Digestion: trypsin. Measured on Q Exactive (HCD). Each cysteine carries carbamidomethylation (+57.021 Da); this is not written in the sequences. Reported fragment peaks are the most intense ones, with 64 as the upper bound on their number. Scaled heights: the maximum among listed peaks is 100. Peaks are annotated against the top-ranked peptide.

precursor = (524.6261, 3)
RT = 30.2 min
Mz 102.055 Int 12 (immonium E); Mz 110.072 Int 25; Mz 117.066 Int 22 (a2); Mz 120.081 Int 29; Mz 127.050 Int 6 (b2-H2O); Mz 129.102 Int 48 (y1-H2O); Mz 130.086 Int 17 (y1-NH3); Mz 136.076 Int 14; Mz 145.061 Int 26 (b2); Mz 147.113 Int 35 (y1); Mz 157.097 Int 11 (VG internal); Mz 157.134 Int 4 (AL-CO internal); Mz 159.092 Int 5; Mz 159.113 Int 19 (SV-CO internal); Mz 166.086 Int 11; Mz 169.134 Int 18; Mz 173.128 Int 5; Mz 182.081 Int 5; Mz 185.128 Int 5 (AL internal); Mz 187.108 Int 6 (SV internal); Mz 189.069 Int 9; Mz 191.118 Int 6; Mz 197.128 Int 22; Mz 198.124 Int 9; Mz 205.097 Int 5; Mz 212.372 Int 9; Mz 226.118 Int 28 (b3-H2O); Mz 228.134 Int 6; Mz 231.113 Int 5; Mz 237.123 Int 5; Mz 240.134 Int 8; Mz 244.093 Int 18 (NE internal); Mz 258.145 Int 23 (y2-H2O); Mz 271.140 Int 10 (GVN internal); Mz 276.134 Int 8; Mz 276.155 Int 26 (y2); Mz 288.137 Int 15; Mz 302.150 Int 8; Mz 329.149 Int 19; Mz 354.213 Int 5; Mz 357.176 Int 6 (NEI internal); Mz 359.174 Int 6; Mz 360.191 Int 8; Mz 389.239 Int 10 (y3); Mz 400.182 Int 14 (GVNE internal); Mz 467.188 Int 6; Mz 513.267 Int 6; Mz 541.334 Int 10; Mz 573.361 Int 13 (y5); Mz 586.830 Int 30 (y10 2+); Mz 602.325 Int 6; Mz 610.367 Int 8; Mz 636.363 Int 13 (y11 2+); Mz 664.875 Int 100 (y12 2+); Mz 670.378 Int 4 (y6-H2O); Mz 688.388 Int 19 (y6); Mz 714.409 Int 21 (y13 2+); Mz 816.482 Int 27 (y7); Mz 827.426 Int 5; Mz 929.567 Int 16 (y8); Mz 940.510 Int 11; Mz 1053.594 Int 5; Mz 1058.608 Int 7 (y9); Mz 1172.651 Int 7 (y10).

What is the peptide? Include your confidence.
GSVGVNEIKDALIEK
Match probability: 99%
Other candidates: none close

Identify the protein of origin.
Large ribosomal subunit protein bL9 (rplI, Q5ZV51), residues 91 to 105.

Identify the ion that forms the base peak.
The ion y12 2+ gives the peak at m/z 664.875; it corresponds to the last 12 residues (GVNEIKDALIEK), charge 2+.